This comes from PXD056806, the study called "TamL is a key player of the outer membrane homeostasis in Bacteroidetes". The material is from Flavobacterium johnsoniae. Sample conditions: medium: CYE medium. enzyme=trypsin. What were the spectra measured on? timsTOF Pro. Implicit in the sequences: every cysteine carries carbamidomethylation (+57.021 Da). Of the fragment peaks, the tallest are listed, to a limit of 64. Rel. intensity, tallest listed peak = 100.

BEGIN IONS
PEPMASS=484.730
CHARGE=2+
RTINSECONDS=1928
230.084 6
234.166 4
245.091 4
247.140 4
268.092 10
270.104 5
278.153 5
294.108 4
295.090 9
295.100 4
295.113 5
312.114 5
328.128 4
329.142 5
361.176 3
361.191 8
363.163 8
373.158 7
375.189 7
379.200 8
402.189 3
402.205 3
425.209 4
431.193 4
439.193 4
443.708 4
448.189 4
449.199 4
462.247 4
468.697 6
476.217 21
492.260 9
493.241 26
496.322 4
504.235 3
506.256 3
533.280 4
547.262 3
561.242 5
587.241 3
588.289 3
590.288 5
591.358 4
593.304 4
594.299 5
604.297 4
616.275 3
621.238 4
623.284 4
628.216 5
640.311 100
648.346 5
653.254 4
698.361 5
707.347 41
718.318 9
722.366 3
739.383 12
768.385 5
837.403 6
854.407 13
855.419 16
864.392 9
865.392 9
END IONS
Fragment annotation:
278.153,y2+ +MK
379.200,y3+ +T
493.241,y4+ +N
640.311,y5+ +F
739.383,y6+ +V
854.407,y7+ +D
329.142,b3+ +NDV
476.217,b4+ +F
361.191,y3-H2O+
623.284,y5-NH3+
722.366,y6-NH3+
312.114,b3-NH3+
363.163,int FNT
Top candidate: NDVFNTMK (prob. 0.99)
Modifications: none; Chemical formula: C41H65N11O14S; Theoretical neutral mass: 967.4433 Da; Matched intensity: 43%; Backbone bonds with an ion: 6 of 7; Observed mass: 967.445 Da; Cleavage: one end was not made by the enzyme; Order taken from the database: M7-K8